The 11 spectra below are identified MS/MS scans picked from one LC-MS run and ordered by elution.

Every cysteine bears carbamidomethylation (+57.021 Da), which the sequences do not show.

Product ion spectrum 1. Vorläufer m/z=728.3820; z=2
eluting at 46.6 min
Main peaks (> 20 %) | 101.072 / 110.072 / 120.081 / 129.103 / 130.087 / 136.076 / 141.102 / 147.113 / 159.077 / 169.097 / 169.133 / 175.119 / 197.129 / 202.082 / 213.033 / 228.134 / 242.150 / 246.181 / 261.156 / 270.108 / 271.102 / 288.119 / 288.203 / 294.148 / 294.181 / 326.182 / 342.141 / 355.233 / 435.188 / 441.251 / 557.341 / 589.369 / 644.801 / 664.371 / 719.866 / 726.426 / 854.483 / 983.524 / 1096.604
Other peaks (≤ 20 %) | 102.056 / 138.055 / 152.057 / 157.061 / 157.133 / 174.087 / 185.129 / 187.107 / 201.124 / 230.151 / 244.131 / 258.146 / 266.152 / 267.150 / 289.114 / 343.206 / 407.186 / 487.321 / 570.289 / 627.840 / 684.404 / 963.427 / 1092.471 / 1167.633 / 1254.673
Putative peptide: NSSALEQHTTIVR [99%]
Peak identities: 101.07 -> immonium Q; 102.06 -> immonium E; 110.07 -> immonium H; 174.09 -> a2; 175.12 -> y1; 202.08 -> b2; 271.10 -> b3-H2O; 289.11 -> b3; 342.14 -> b4-H2O; 589.37 -> y5; 627.84 -> y11^2; 719.87 -> parent-NH3^2; 726.43 -> y6; 854.48 -> y7; 983.52 -> y8; 1096.60 -> y9; 1167.63 -> y10; 1254.67 -> y11

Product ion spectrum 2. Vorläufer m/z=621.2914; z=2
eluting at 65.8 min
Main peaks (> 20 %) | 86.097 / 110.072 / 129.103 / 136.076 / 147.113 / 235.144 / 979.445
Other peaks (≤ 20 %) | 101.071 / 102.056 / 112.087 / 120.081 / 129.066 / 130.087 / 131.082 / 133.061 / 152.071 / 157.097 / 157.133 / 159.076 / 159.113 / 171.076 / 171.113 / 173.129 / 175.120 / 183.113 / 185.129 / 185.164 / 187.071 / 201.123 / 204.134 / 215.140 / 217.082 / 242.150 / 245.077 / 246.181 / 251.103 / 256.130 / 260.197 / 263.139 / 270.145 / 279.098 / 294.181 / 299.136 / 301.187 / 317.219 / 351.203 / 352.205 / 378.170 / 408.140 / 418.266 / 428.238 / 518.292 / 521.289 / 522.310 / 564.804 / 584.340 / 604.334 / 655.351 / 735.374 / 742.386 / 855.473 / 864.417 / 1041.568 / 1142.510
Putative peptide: VYDEMGETGLK [99%]
Peak identities: 86.10 -> immonium L/I; 102.06 -> immonium E; 129.10 -> y1-H2O; 130.09 -> y1-NH3; 131.08 -> int(TG-CO); 136.08 -> immonium Y; 147.11 -> y1; 159.08 -> int(TG); 171.11 -> int(GL); 187.07 -> int(GE); 217.08 -> int(DE-CO); 235.14 -> a2; 245.08 -> int(DE); 251.10 -> int(YD-CO); 260.20 -> y2; 263.14 -> b2; 279.10 -> int(YD); 317.22 -> y3; 378.17 -> b3; 408.14 -> int(YDE); 418.27 -> y4; 604.33 -> y6; 735.37 -> y7; 864.42 -> y8; 979.45 -> y9; 1142.51 -> y10

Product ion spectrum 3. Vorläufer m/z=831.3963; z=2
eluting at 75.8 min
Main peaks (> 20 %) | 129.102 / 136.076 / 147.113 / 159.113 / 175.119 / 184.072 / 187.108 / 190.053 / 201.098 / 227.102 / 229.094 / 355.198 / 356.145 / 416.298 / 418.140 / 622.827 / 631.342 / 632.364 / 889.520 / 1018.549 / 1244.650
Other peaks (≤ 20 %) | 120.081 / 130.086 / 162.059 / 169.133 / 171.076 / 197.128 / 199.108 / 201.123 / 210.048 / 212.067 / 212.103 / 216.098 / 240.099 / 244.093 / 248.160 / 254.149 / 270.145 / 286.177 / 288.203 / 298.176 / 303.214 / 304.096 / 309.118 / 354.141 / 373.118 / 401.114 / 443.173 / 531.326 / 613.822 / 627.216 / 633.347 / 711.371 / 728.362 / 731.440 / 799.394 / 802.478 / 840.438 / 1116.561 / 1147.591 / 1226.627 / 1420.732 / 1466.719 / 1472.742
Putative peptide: (ac)-M(ox)NNPEESAVTDLRK [99%]
Peak identities: 129.10 -> y1-H2O; 130.09 -> y1-NH3; 147.11 -> y1; 162.06 -> a1; 190.05 -> b1; 199.11 -> int(PE-CO); 201.10 -> int(NN-CO); 201.12 -> int(VT); 212.10 -> int(NP); 227.10 -> int(PE); 229.09 -> int(NN); 240.10 -> b2-CH4SO; 303.21 -> y2; 304.10 -> b2; 354.14 -> b3-CH4SO; 356.15 -> int(PEE); 401.11 -> b3-NH3; 416.30 -> y3; 418.14 -> b3; 531.33 -> y4; 613.82 -> y11-H2O^2; 622.83 -> y11^2; 728.36 -> y13-NH3^2; 731.44 -> y6; 799.39 -> parent-CH4SO^2; 802.48 -> y7; 889.52 -> y8; 1018.55 -> y9; 1147.59 -> y10; 1226.63 -> y11-H2O; 1244.65 -> y11; 1472.74 -> y13

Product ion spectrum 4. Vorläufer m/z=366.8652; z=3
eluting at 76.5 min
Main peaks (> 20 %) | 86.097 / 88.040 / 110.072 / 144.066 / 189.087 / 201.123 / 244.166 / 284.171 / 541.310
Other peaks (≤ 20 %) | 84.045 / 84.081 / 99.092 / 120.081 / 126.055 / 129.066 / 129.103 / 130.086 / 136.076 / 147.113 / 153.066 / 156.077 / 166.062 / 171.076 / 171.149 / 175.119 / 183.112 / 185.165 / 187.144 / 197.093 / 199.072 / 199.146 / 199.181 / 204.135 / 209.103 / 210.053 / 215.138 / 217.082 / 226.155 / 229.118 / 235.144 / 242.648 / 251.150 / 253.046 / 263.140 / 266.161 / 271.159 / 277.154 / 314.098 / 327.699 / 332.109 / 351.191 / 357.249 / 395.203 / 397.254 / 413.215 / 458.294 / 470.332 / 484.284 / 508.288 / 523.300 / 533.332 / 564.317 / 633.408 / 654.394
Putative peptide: DTDLLGSIHK [99%]
Peak identities: 84.08 -> immonium K-NH3; 86.10 -> immonium L/I; 88.04 -> a1; 110.07 -> immonium H; 129.10 -> y1-H2O; 130.09 -> y1-NH3; 147.11 -> y1; 183.11 -> int(SI-H2O); 189.09 -> a2; 199.07 -> b2-H2O; 201.12 -> int(SI); 217.08 -> b2; 229.12 -> int(DL); 242.65 -> y4^2; 251.15 -> int(IH); 266.16 -> y2-H2O; 271.16 -> y5^2; 284.17 -> y2; 314.10 -> b3-H2O; 327.70 -> y6^2; 332.11 -> b3; 395.20 -> int(GSIH); 397.25 -> y3; 484.28 -> y4; 523.30 -> y5-H2O; 541.31 -> y5; 654.39 -> y6

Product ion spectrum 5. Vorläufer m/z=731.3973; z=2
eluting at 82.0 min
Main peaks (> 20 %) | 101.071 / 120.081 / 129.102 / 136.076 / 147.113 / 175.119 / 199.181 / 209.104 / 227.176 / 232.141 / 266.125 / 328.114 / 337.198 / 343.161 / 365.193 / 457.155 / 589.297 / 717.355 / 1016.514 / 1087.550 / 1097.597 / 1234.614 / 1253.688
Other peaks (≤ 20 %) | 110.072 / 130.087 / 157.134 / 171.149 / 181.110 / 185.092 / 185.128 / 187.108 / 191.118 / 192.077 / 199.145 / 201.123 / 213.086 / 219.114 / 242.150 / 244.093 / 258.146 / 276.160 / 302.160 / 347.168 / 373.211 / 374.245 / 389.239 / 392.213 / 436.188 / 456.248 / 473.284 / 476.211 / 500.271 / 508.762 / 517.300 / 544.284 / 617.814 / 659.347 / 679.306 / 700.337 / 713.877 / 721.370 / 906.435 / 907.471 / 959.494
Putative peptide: AHGVPIIDADQVAR [90%]
Peak identities: 101.07 -> immonium Q; 110.07 -> immonium H; 175.12 -> y1; 181.11 -> a2; 209.10 -> b2; 266.13 -> b3; 337.20 -> a4; 343.16 -> int(DQV); 365.19 -> b4; 473.28 -> y4; 659.35 -> y6; 1097.60 -> y10; 1253.69 -> y12

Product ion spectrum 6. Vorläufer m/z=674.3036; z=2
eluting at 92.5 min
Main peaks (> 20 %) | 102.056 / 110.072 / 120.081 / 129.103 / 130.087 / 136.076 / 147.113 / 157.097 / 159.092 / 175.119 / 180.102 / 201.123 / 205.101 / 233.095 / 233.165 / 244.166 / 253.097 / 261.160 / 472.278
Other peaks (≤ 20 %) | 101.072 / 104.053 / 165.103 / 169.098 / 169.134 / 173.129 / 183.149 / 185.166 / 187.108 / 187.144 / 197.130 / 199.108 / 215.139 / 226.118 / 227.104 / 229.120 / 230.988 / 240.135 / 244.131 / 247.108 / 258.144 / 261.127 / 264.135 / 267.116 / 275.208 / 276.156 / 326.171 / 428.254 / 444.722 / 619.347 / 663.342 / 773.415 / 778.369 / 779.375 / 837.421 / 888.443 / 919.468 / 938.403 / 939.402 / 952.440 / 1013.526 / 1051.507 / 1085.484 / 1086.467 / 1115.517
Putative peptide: TMYDAM(ox)FPVEK [99%]
Peak identities: 102.06 -> immonium E; 104.05 -> immonium M; 120.08 -> immonium F; 129.10 -> y1-H2O; 130.09 -> y1-NH3; 136.08 -> immonium Y; 147.11 -> y1; 205.10 -> a2; 233.10 -> b2; 258.14 -> y2-H2O; 276.16 -> y2; 326.17 -> int(PVE); 472.28 -> y4; 619.35 -> y5; 837.42 -> y7; 888.44 -> y8-CH4SO; 952.44 -> y8; 1051.51 -> y9-CH4SO; 1115.52 -> y9

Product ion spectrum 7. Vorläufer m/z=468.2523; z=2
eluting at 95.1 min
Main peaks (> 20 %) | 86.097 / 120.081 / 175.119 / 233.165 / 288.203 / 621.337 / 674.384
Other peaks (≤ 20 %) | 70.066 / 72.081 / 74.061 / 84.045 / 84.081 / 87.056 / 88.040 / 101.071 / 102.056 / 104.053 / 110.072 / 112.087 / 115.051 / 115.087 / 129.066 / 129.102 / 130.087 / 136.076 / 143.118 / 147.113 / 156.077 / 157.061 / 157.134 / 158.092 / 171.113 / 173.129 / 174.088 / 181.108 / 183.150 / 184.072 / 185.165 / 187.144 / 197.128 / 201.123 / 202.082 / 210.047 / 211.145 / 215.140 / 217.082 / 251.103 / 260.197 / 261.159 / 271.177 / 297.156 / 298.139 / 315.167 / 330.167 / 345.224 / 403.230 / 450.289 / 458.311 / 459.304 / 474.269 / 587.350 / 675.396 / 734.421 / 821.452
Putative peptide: NSLFADIR [99%]
Peak identities: 86.10 -> immonium L/I; 87.06 -> a1; 88.04 -> immonium D; 112.09 -> immonium R-NH3; 120.08 -> immonium F; 158.09 -> y1-NH3; 173.13 -> int(SL-CO); 174.09 -> a2; 175.12 -> y1; 184.07 -> b2-H2O; 201.12 -> int(SL); 202.08 -> b2; 233.17 -> int(LF-CO); 261.16 -> int(LF); 271.18 -> y2-NH3; 288.20 -> y2; 297.16 -> b3-H2O; 298.14 -> b3-NH3; 315.17 -> b3; 403.23 -> y3; 474.27 -> y4; 621.34 -> y5; 734.42 -> y6; 821.45 -> y7

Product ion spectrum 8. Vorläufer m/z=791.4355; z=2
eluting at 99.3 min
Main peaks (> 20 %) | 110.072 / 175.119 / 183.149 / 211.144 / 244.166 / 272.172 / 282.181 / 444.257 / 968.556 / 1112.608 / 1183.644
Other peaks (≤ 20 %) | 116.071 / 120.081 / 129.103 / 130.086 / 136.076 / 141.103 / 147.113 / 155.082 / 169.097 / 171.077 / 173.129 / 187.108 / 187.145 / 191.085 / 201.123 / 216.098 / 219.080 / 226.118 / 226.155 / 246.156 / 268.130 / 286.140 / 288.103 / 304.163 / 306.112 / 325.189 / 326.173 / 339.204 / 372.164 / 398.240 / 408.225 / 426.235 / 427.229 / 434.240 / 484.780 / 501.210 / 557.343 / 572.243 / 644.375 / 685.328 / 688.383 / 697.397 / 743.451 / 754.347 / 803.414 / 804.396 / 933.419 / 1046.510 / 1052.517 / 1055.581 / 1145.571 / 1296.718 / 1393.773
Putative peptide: STPIAGSPQVSLPTAR [99%]
Peak identities: 171.08 -> b2-H2O; 175.12 -> y1; 216.10 -> int(AGS); 246.16 -> y2; 268.13 -> b3-H2O; 282.18 -> int(PIA); 286.14 -> b3; 325.19 -> int(PQV); 339.20 -> int(PIAG); 426.24 -> int(PIAGS); 427.23 -> y4-NH3; 444.26 -> y4; 484.78 -> y9^2; 557.34 -> y5; 644.38 -> y6; 688.38 -> y14-H2O^2; 697.40 -> y14^2; 743.45 -> y7; 968.56 -> y9; 1055.58 -> y10; 1112.61 -> y11; 1183.64 -> y12; 1296.72 -> y13; 1393.77 -> y14

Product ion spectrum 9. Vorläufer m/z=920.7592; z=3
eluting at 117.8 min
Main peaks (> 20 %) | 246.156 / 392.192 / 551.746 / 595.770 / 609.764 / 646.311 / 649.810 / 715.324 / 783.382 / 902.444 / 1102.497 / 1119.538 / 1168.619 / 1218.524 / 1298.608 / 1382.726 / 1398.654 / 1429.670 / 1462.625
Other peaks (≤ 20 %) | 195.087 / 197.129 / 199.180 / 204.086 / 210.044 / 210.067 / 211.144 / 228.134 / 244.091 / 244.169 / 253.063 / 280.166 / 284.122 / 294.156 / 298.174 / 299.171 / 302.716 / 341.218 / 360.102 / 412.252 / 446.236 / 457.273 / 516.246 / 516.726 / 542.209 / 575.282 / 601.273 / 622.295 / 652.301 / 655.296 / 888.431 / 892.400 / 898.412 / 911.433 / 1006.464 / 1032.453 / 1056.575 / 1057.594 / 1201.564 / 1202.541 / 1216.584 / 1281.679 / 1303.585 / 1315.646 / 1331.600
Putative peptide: LNQEEM(ox)RDWIMPVGFDHAEAEAR [99%]
Peak identities: 197.13 -> int(PV); 228.13 -> b2; 246.16 -> y2; 392.19 -> y7^2; 446.24 -> y4; 516.25 -> int(PVGFD); 516.73 -> b8^2; 551.75 -> y10^2; 575.28 -> y5; 601.27 -> y11^2; 609.76 -> b9^2; 646.31 -> y6; 649.81 -> y12^2; 715.32 -> y13^2; 783.38 -> y7; 898.41 -> y8; 1032.45 -> b8; 1102.50 -> y10; 1201.56 -> y11; 1218.52 -> b9; 1298.61 -> y12; 1331.60 -> b10; 1398.65 -> b11-CH4SO; 1429.67 -> y13; 1462.63 -> b11

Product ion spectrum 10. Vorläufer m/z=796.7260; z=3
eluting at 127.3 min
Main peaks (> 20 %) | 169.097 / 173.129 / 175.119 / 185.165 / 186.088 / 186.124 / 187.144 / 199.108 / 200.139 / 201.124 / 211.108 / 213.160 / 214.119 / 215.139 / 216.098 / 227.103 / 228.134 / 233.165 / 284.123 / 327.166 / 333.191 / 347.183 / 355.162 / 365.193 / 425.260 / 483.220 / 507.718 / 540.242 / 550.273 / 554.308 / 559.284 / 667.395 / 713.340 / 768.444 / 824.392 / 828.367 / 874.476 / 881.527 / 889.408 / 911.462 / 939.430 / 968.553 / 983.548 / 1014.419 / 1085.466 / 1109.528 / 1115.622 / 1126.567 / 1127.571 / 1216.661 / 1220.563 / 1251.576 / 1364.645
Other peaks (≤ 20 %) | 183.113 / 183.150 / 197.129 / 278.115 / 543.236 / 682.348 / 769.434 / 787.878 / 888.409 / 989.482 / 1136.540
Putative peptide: NLHNAYDADASTFSLTIEHLR [99%]
Peak identities: 173.13 -> int(SL-CO); 175.12 -> y1; 183.11 -> int(SL-H2O); 186.09 -> int(NA); 187.14 -> int(LT-CO); 197.13 -> int(LT-H2O); 200.14 -> a2; 201.12 -> int(SL); 211.11 -> b2-NH3; 215.14 -> int(LT); 228.13 -> b2; 347.18 -> b3-H2O; 365.19 -> b3; 425.26 -> y3; 507.72 -> b9^2; 543.24 -> b10^2; 550.27 -> b5; 554.31 -> y4; 667.40 -> y5; 713.34 -> b6; 768.44 -> y6; 828.37 -> b7; 881.53 -> y7; 968.55 -> y8; 1014.42 -> b9; 1085.47 -> b10; 1115.62 -> y9; 1216.66 -> y10

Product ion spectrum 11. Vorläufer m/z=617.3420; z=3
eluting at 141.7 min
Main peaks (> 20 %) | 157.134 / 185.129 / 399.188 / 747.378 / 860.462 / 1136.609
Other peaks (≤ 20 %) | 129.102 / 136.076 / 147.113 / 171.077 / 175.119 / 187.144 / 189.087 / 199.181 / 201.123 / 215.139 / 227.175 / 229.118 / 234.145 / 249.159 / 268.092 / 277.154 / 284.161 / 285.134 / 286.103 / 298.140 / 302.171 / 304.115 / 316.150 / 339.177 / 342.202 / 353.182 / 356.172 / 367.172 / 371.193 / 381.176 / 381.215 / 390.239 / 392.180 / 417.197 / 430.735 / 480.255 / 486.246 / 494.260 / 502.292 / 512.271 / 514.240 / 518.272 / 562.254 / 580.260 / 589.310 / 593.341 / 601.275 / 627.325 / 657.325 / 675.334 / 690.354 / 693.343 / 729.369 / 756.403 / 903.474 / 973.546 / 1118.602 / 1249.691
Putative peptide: AILDSTIYLIGTAHFSK [99%]
Peak identities: 129.10 -> y1-H2O; 136.08 -> immonium Y; 147.11 -> y1; 157.13 -> a2; 171.08 -> int(ST-H2O); 185.13 -> b2; 187.14 -> int(TI-CO); 189.09 -> int(ST); 199.18 -> int(IL-CO); 201.12 -> int(LD-CO); 215.14 -> int(TI); 227.18 -> int(IL); 229.12 -> int(LD); 234.15 -> y2; 249.16 -> int(IY-CO); 277.15 -> int(IY); 284.16 -> int(STI-H2O); 285.13 -> int(HF); 286.10 -> int(DST-H2O); 298.14 -> int(LDS-H2O); 302.17 -> int(STI); 304.12 -> int(DST); 316.15 -> int(LDS); 342.20 -> int(ILD); 356.17 -> int(AHF); 367.17 -> int(GTAH); 381.22 -> y3; 390.24 -> int(IYL); 417.20 -> int(LDST); 430.74 -> y8^2; 518.27 -> y4; 589.31 -> y5; 690.35 -> y6; 729.37 -> y7-H2O; 747.38 -> y7; 860.46 -> y8; 973.55 -> y9; 1118.60 -> y10-H2O; 1136.61 -> y10; 1249.69 -> y11

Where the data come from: Species listed for the study: Caenorhabditis elegans and Homo sapiens. The digestion used trypsin. Instrument: Q Exactive HF (fragmentation by HCD).